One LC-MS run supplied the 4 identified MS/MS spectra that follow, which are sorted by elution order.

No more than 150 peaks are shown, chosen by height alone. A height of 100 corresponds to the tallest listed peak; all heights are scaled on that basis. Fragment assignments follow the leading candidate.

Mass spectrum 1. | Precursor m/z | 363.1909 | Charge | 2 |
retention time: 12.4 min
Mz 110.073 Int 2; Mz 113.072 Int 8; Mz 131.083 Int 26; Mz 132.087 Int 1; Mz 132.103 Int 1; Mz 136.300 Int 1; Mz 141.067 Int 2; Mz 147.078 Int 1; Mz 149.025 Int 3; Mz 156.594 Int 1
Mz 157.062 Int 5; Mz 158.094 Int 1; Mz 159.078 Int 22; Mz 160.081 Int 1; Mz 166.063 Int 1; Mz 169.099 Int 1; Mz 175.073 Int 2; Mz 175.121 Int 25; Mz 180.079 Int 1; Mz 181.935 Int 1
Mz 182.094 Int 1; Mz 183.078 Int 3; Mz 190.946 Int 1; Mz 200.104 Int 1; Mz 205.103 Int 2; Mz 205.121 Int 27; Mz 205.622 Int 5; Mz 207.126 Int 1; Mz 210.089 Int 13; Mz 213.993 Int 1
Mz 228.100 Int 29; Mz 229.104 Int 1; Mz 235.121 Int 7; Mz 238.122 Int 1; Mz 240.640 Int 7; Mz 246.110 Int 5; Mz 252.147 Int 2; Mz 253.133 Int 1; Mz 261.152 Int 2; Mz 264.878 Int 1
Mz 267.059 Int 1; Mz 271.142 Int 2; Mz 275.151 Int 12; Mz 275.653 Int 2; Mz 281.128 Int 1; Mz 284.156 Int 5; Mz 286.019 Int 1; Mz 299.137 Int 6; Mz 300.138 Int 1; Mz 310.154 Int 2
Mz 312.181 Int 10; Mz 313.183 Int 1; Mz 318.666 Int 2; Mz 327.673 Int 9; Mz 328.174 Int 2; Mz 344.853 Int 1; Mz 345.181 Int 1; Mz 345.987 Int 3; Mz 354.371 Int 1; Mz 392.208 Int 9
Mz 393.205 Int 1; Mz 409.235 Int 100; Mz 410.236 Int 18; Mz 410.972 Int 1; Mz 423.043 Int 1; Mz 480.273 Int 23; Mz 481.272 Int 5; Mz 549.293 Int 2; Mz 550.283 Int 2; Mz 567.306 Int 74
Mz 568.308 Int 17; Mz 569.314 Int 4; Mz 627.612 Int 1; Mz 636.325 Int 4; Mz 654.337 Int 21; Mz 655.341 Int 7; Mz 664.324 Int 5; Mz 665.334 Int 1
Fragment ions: 175.121 [y1]; 312.181 [y2]; 409.235 [y3]; 480.273 [y4]; 240.640 [y4²⁺]; 567.306 [y5]; 284.156 [y5²⁺]; 654.337 [y6]; 327.673 [y6²⁺]; 159.078 [b2]; 246.110 [b3]; 158.094 [y1-NH3]; 392.208 [y3-NH3]; 549.293 [y5-H2O]; 550.283 [y5-NH3]; 275.151 [y5-H2O²⁺]; 636.325 [y6-H2O]; 318.666 [y6-H2O²⁺]; 141.067 [b2-H2O]; 228.100 [b3-H2O]; 299.137 [b4-H2O]; 131.083 [a2]; 147.078 [SS-CO internal]; 157.062 [SS-H2O internal]; 169.099 [AP internal]; 175.073 [SS internal]; 207.126 [PH-CO internal]; 235.121 [PH internal]; 110.073 [immonium H]; 132.087 [a2 M+1]; 160.081 [b2 M+1]; 229.104 [b3-H2O M+1]; 275.653 [y5-H2O²⁺ M+1]; 300.138 [b4-H2O M+1]; 313.183 [y2 M+1]; 328.174 [y6²⁺ M+1]; 410.236 [y3 M+1]; 481.272 [y4 M+1]; 568.308 [y5 M+1]; 569.314 [y5 M+2]; 655.341 [y6 M+1]
ID: ASSAPHR
Confidence: very high
Molecular formula: C29H48N12O10 | Protein match: Fc receptor-like protein 5 (FCRL5, Q96RD9) | Taxon: Homo sapiens | Residues whose order the peaks leave open: none

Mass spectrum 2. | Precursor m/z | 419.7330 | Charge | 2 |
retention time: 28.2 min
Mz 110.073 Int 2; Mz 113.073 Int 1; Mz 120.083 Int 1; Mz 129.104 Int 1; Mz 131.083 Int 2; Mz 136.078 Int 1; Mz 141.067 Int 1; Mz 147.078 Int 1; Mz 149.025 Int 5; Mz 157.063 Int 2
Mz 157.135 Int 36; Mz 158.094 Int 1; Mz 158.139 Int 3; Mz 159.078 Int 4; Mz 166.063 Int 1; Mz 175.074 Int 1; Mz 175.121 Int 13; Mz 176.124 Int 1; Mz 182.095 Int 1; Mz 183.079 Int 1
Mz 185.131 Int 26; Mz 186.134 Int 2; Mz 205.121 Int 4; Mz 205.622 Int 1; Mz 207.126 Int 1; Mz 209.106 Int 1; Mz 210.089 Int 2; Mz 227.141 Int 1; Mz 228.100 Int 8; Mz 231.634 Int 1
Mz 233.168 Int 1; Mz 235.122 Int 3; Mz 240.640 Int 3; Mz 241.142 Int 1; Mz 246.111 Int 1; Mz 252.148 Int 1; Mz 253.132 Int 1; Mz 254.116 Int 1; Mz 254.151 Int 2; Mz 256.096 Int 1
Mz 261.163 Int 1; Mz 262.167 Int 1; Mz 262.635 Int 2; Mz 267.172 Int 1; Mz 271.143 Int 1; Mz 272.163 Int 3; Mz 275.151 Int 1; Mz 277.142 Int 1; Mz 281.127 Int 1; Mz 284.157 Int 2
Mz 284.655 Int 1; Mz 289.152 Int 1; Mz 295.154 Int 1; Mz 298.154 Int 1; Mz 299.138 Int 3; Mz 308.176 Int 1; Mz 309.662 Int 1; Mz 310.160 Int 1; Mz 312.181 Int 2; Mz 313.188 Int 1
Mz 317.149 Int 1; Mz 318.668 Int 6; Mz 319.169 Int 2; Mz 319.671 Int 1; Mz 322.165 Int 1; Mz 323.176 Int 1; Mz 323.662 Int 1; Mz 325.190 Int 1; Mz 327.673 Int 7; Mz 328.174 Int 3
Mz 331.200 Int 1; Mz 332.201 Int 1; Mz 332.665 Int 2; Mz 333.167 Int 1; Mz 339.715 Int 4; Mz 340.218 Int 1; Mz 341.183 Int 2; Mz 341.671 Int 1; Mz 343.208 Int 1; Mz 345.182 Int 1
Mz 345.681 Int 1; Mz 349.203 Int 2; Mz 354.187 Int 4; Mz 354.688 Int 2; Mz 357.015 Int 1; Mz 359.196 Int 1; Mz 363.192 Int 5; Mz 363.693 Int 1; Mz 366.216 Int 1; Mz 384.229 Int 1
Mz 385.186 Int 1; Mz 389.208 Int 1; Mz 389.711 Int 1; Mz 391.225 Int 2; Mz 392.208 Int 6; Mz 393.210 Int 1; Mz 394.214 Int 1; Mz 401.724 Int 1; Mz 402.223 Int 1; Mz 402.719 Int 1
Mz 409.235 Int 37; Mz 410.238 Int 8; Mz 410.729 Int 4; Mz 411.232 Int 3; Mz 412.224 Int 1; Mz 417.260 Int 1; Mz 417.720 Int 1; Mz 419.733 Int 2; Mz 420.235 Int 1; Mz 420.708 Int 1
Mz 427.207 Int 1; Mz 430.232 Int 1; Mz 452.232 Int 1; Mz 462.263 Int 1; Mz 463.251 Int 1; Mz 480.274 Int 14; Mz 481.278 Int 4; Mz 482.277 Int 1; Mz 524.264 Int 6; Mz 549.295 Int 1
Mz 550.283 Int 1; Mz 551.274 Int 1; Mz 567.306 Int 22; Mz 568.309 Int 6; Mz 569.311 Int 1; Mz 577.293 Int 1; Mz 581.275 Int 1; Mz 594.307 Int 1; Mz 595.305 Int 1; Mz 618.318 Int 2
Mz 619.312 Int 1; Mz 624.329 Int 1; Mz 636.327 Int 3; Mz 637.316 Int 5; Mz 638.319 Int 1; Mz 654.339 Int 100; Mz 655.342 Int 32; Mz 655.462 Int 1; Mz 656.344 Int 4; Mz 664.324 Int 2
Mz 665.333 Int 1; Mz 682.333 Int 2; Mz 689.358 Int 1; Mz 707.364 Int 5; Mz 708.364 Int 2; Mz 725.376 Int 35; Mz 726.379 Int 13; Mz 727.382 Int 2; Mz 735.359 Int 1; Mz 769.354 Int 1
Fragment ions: 175.121 [y1]; 312.181 [y2]; 409.235 [y3]; 480.274 [y4]; 240.640 [y4²⁺]; 567.306 [y5]; 284.157 [y5²⁺]; 654.339 [y6]; 327.673 [y6²⁺]; 725.376 [y7]; 363.192 [y7²⁺]; 185.131 [b2]; 272.163 [b3]; 359.196 [b4]; 430.232 [b5]; 158.094 [y1-NH3]; 295.154 [y2-NH3]; 391.225 [y3-H2O]; 392.208 [y3-NH3]; 462.263 [y4-H2O]; 463.251 [y4-NH3]; 549.295 [y5-H2O]; 550.283 [y5-NH3]; 275.151 [y5-H2O²⁺]; 636.327 [y6-H2O]; 637.316 [y6-NH3]; 318.668 [y6-H2O²⁺]; 707.364 [y7-H2O]; 354.187 [y7-H2O²⁺]; 254.151 [b3-H2O]; 341.183 [b4-H2O]; 412.224 [b5-H2O]; 157.135 [a2]; 331.200 [a4]; 410.729 [precursor-H2O²⁺]; 419.733 [precursor²⁺]; 131.083 [AS-CO internal]; 141.067 [AS-H2O internal]; 147.078 [SS-CO internal]; 157.063 [SS-H2O internal]; 159.078 [AS internal]; 175.074 [SS internal]; 207.126 [PH-CO internal]; 228.100 [ASS-H2O internal]; 235.122 [PH internal]; 246.111 [ASS internal]; 317.149 [ASSA internal]; 110.073 [immonium H]; 158.139 [a2 M+1]; 176.124 [y1 M+1]; 186.134 [b2 M+1]; 241.142 [y4²⁺ M+1]; 313.188 [y2 M+1]; 319.169 [y6-H2O²⁺ M+1]; 319.671 [y6-H2O²⁺ M+2]; 328.174 [y6²⁺ M+1]; 332.201 [a4 M+1]; 354.688 [y7-H2O²⁺ M+1]; 363.693 [y7²⁺ M+1]; 393.210 [y3-NH3 M+1]; 410.238 [y3 M+1]; 411.232 [precursor-H2O²⁺ M+1]; 420.235 [precursor²⁺ M+1]; 481.278 [y4 M+1]; 482.277 [y4 M+2]; 568.309 [y5 M+1]; 569.311 [y5 M+2]; 638.319 [y6-NH3 M+1]; 655.342 [y6 M+1]; 656.344 [y6 M+2]; 708.364 [y7-H2O M+1]; 726.379 [y7 M+1]; 727.382 [y7 M+2]
ID: LASSAPHR
Confidence: very high
Molecular formula: C35H59N13O11 | Protein match: Fc receptor-like protein 5 (FCRL5, Q96RD9) | Taxon: Homo sapiens | Residues whose order the peaks leave open: none

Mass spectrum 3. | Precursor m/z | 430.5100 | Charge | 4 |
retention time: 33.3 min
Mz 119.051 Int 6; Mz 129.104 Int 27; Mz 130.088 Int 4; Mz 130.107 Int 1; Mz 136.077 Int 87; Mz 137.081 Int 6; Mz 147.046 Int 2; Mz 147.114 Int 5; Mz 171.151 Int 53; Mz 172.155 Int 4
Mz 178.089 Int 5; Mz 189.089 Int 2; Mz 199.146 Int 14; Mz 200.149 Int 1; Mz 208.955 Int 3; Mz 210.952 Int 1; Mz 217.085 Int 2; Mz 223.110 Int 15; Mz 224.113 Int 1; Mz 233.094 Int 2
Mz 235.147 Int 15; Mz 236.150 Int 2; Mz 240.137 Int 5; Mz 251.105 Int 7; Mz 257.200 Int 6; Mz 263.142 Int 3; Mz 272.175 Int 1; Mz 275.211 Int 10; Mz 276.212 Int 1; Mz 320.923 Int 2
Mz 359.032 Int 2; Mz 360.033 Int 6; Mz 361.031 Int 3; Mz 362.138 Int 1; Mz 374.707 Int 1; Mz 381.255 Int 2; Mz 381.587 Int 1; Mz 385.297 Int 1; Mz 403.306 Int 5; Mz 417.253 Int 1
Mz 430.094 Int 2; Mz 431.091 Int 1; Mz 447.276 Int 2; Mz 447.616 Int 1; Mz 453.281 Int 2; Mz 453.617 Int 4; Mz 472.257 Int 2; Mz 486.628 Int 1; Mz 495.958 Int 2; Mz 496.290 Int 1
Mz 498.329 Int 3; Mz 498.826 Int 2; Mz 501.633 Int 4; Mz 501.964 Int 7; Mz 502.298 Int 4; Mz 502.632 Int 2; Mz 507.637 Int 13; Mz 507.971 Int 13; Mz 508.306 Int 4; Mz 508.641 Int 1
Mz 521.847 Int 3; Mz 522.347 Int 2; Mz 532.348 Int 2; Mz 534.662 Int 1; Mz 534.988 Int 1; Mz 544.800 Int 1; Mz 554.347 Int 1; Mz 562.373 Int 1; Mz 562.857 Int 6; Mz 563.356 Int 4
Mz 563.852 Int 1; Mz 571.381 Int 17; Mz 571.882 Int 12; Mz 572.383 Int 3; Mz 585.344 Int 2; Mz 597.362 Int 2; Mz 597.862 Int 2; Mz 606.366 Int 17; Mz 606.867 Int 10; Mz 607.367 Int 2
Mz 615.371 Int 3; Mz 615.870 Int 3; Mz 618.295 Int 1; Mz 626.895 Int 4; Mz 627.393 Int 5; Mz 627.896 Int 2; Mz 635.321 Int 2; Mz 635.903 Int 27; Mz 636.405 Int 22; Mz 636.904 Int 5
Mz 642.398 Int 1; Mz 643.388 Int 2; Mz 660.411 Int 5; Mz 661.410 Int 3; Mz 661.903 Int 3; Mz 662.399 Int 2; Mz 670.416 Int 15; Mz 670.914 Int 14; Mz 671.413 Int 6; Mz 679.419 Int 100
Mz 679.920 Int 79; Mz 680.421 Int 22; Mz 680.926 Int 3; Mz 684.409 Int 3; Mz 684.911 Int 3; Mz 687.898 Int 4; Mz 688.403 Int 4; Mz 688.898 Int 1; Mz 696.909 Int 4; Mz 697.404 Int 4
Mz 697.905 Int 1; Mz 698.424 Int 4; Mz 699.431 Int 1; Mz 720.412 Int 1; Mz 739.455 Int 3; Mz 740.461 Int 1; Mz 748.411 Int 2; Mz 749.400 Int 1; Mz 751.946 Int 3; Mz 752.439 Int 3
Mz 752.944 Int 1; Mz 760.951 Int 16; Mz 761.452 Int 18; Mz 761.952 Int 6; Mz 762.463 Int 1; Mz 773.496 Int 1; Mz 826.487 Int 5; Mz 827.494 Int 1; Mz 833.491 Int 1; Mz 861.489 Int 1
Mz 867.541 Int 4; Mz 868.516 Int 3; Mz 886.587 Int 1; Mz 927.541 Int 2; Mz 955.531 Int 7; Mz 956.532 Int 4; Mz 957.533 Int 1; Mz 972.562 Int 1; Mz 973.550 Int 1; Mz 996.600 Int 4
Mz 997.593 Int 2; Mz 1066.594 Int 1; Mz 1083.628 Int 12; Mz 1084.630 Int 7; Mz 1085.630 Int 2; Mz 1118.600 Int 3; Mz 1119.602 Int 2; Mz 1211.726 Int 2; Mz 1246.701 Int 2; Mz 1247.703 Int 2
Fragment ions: 147.114 [y1]; 275.211 [y2]; 403.306 [y3]; 532.348 [y4]; 660.411 [y5]; 773.496 [y6]; 886.587 [y7]; 521.847 [y8²⁺]; 571.381 [y9²⁺]; 381.255 [y9³⁺]; 635.903 [y10²⁺]; 679.419 [y11²⁺]; 453.281 [y11³⁺]; 760.951 [y12²⁺]; 507.637 [y12³⁺]; 199.146 [b2]; 129.104 [y1-H2O]; 130.088 [y1-NH3]; 257.200 [y2-H2O]; 385.297 [y3-H2O]; 642.398 [y5-H2O]; 643.388 [y5-NH3]; 562.373 [y9-H2O²⁺]; 626.895 [y10-H2O²⁺]; 627.393 [y10-NH3²⁺]; 670.416 [y11-H2O²⁺]; 751.946 [y12-H2O²⁺]; 752.439 [y12-NH3²⁺]; 585.344 [b10-H2O²⁺]; 171.151 [a2]; 189.089 [SE-CO internal]; 217.085 [SE internal]; 223.110 [YS-CO internal]; 233.094 [YS-H2O internal]; 235.147 [VY-CO internal]; 251.105 [YS internal]; 263.142 [VY internal]; 472.257 [SEVR internal]; 136.077 [immonium Y]; 130.107 [y1-H2O M+1]; 137.081 [immonium Y M+1]; 172.155 [a2 M+1]; 200.149 [b2 M+1]; 224.113 [YS-CO internal M+1]; 236.150 [VY-CO internal M+1]; 276.212 [y2 M+1]; 381.587 [y9³⁺ M+1]; 453.617 [y11³⁺ M+1]; 507.971 [y12³⁺ M+1]; 508.306 [y12³⁺ M+2]; 508.641 [y12³⁺ M+3]; 522.347 [y8²⁺ M+1]; 571.882 [y9²⁺ M+1]; 572.383 [y9²⁺ M+2]; 627.896 [y10-NH3²⁺ M+1]; 636.405 [y10²⁺ M+1]; 636.904 [y10²⁺ M+2]; 661.410 [y5 M+1]; 670.914 [y11-H2O²⁺ M+1]; 671.413 [y11-H2O²⁺ M+2]; 679.920 [y11²⁺ M+1]; 680.421 [y11²⁺ M+2]; 680.926 [y11²⁺ M+3]; 752.944 [y12-NH3²⁺ M+1]; 761.452 [y12²⁺ M+1]; 761.952 [y12²⁺ M+2]
ID: VVYSEVRIIQEKKK
Confidence: high
Molecular formula: C78H135N21O22 | Protein match: Fc receptor-like protein 5 (FCRL5, Q96RD9) | Taxon: Homo sapiens | Residues whose order the peaks leave open: none

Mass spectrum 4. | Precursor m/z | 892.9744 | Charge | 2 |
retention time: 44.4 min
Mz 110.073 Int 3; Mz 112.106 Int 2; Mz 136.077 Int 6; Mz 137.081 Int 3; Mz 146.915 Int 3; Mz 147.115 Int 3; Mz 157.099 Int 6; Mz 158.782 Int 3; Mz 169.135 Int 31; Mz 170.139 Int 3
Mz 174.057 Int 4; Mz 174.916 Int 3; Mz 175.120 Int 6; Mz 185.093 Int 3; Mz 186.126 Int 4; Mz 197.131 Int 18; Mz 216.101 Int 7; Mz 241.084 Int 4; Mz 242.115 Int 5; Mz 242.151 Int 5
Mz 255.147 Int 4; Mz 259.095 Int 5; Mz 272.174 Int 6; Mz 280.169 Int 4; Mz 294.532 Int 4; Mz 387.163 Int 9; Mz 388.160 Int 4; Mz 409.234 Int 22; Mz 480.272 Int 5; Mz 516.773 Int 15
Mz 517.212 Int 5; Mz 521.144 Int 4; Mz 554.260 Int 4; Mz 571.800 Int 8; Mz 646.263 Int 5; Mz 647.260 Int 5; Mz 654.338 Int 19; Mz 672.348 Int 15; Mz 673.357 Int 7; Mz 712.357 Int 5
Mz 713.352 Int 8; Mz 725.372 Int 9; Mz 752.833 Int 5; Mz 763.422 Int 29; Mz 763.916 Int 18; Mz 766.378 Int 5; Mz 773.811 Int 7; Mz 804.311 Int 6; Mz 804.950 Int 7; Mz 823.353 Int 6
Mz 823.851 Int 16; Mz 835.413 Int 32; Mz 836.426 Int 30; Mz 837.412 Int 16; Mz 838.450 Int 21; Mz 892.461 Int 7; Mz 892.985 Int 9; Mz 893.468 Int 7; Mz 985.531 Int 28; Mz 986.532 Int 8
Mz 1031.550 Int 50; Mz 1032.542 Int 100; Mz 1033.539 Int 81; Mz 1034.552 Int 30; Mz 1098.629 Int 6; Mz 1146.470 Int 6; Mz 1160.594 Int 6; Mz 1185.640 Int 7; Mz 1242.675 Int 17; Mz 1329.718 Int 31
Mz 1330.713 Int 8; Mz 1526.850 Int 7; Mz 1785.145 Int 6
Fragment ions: 175.120 [y1]; 409.234 [y3]; 480.272 [y4]; 654.338 [y6]; 725.372 [y7]; 838.450 [y8]; 985.531 [y9]; 1098.629 [y10]; 1185.640 [y11]; 1242.675 [y12]; 1329.718 [y13]; 763.422 [y15²⁺]; 242.115 [b3-H2O]; 110.073 [immonium H]; 986.532 [y9 M+1]; 1330.713 [y13 M+1]
ID: ASTPVSGSLFLASSAPHR
Confidence: very high
Molecular formula: C78H125N23O25 | Protein match: Fc receptor-like protein 5 (FCRL5, Q96RD9) | Taxon: Homo sapiens | Residues whose order the peaks leave open: A1-T3, P4-V5, P16-H17

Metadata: Sampled organism(s): Homo sapiens. How were the ions fragmented? By HCD.